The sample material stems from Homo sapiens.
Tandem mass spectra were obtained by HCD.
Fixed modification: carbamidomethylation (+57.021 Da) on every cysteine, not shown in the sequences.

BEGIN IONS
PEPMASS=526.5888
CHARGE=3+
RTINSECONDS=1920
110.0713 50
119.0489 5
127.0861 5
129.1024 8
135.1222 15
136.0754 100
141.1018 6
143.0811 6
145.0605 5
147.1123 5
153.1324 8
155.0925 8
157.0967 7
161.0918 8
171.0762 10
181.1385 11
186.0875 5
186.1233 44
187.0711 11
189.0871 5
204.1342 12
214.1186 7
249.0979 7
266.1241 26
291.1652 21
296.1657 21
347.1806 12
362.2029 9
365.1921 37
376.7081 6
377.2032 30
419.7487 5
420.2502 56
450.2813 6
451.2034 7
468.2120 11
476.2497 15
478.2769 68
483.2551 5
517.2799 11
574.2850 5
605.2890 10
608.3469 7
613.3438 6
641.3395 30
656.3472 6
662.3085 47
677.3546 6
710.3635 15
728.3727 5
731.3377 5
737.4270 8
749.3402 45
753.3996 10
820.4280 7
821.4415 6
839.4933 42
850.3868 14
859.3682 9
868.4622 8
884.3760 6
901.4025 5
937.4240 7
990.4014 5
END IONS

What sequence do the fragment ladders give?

Precursor neutral mass is 1576.745 Da (m/z 526.5888, charge state 3+).

The y ions, taken from the C-terminus, build up from water plus a proton (19.018):
y1 147.1123: +128.0945 = K
y2 204.1342: +57.0219 = G
y3 291.1652: +87.0310 = S
y4 362.2029: +71.0377 = A
y5 476.2497: +114.0468 = N
y6 605.2890: +129.0393 = E
y7 662.3085: +57.0195 = G
y8 749.3402: +87.0317 = S
y9 850.3868: +101.0466 = T
y10 937.4240: +87.0372 = S
Taking the last y ion from MH+ leaves 640.33 = an unread stretch

b ions in order from the N-terminus, measured from a proton (1.007):
b2 266.1241: +265.1168 = a gap, perhaps H + Q
b3 365.1921: +99.0680 = V
b4 478.2769: +113.0848 = L/I
b5 641.3395: +163.0626 = Y
b6 728.3727: +87.0332 = S

Result: [265.1168]VLYSTSGENASGK, incomplete where a mass is shown. Any L could be I.

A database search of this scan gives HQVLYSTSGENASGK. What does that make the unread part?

265.1168 = HQ (calculated 265.117)
Total: 1576.748 Da calculated, 1576.745 Da from the precursor.

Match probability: 99%
Fragment matches: 147.1123 y1 +K, 204.1342 y2 +G, 291.1652 y3 +S, 362.2029 y4 +A, 476.2497 y5 +N, 605.2890 y6 +E, 662.3085 y7 +G, 749.3402 y8 +S, 850.3868 y9 +T, 937.4240 y10 +S, 266.1241 b2 +HQ, 365.1921 b3 +V, 478.2769 b4 +L, 641.3395 b5 +Y, 728.3727 b6 +S, 129.1024 y1-H2O, 186.1233 y2-H2O, 731.3377 y8-H2O, 249.0979 b2-NH3, 347.1806 b3-H2O, 710.3635 b6-H2O, 450.2813 a4, 613.3438 a5, 145.0605 internal SG, 161.0918 internal ST-CO, 171.0762 internal ST-H2O, 186.0875 internal NA, 187.0711 internal GE, 189.0871 internal ST, 110.0713 immonium H, 136.0754 immonium Y